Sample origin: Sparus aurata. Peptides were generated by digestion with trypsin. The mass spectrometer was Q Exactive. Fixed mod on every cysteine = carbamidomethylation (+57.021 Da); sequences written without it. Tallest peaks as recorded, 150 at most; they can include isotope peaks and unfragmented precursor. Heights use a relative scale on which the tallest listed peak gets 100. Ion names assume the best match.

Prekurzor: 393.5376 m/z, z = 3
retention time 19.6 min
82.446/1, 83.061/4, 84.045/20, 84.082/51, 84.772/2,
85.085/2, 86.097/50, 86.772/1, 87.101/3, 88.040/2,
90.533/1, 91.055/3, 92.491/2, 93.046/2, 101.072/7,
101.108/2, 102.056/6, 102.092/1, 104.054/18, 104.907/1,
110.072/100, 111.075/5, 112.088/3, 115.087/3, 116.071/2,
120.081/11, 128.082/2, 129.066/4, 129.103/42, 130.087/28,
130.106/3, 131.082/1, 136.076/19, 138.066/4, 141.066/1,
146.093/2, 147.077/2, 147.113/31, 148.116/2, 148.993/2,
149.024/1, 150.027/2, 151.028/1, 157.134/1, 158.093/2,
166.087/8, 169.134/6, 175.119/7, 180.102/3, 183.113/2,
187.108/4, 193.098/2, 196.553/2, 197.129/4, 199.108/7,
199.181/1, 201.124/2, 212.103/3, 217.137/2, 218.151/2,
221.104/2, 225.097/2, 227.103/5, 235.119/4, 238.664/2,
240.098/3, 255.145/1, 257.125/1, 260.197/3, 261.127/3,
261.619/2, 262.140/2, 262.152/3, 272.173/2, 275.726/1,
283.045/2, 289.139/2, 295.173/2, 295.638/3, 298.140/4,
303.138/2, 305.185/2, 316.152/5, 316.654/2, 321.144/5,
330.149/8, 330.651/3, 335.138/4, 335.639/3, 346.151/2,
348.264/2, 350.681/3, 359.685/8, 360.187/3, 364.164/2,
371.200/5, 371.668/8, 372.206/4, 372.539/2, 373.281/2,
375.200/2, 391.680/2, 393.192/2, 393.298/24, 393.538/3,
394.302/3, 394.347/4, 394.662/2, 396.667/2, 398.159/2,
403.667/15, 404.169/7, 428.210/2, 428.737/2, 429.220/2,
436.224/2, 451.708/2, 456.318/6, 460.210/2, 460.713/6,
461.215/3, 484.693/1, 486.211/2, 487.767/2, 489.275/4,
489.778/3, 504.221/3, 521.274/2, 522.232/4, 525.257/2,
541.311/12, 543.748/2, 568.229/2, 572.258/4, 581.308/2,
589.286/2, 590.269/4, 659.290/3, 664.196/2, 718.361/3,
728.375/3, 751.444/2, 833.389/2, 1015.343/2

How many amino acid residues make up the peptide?
A total of 10 residues.

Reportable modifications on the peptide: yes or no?
Yes, specifically oxidation on M7.

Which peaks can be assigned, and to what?
147.11: y(1) +K, 260.20: y(2) +L, 373.28: y(3) +L, 521.27: y(9)++, 235.12: b(2) +HP, 364.16: b(3) +E, 522.23: b(5) +AS, 261.62: b(5)++, 659.29: b(6) +H, 330.15: b(6)++, 403.67: b(7)++ +M[Oxidation], 460.21: b(8)++ +L, 129.10: y(1)-H2O, 130.09: y(1)-NH3, 456.32: y(4)-CH4SO, 751.44: y(7)-CH4SO, 489.28: y(9)-CH4SO++, 346.15: b(3)-H2O, 504.22: b(5)-H2O, 321.14: b(6)-H2O++, 372.21: parent-CH4SO+++, 393.54: parent+++, 199.11: int. PE-CO, 225.10: int. SH, 227.10: int. PE, 261.13: int. M[Oxidation]L, 298.14: int. PEA, 84.05: E-H2O immonium, 84.08: K-NH3 immonium, 86.10: L/I immonium, 101.11: K immonium, 102.06: E immonium, 104.05: M immonium, 110.07: H immonium, 85.09: K-NH3 immonium isotope, 87.10: L/I immonium isotope, 111.08: H immonium isotope, 130.11: y(1)-H2O isotope, 148.12: y(1) isotope, 330.65: b(6)++ isotope, 372.54: parent-CH4SO+++ isotope, 404.17: b(7)++ isotope, 489.78: y(9)-CH4SO++ isotope

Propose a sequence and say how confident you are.
* HPEASHM[Oxidation]LLK (almost certain)

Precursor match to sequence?
Theory gives m/z 393.5377; the error is then -0.3 ppm.